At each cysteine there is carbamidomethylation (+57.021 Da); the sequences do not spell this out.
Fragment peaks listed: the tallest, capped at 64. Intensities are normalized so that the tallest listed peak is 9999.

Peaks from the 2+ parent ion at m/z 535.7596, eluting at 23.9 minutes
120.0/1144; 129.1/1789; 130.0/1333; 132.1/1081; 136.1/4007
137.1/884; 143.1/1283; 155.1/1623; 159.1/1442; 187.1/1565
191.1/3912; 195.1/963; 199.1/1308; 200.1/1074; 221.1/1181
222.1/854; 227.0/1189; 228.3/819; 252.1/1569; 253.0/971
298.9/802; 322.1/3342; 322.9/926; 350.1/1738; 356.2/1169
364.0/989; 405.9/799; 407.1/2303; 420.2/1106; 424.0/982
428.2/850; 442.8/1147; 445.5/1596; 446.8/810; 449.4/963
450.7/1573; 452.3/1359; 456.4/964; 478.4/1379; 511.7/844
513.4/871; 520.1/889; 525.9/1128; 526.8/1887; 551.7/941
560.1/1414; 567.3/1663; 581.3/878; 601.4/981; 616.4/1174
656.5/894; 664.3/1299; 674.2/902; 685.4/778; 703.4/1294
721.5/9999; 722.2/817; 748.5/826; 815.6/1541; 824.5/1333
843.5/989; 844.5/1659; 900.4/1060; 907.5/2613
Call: YWGSGLHDK(+8), 0.99
Mods: a heavy SILAC label on K9
Elemental formula: C43[13C]6H67N11[15N]2O14
Monoisotopic mass: 1069.5072 Da
Species: Homo sapiens
Stretches of unproven order: G3-D8
Peak assignments: y1 +K(+8) (155.1), y7 (721.5), y8 +W (907.5), b2 +YW (350.1), a2 (322.1), b3 or y3 (407.1), y6 or b6 (664.3), precursor-H2O++ (526.8), imm. W (159.1)

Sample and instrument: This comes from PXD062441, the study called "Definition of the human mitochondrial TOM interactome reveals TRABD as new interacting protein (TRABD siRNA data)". Sampled organism(s): Homo sapiens. Conditions of this sample: strain: HEK293 Flp-In T-REx; material: whole cell lysate; medium: SILAC DMEM high glucose with 10% dialyzed FBS; time: 72 h after siRNA transfection; silac mix: TRABD siRNA versus non-targeting siRNA. The digestion used trypsin. Peptides were fragmented with HCD and the spectra were recorded on Orbitrap Ascend. Low-resolution MS/MS; allow 0.5 m/z on fragment masses.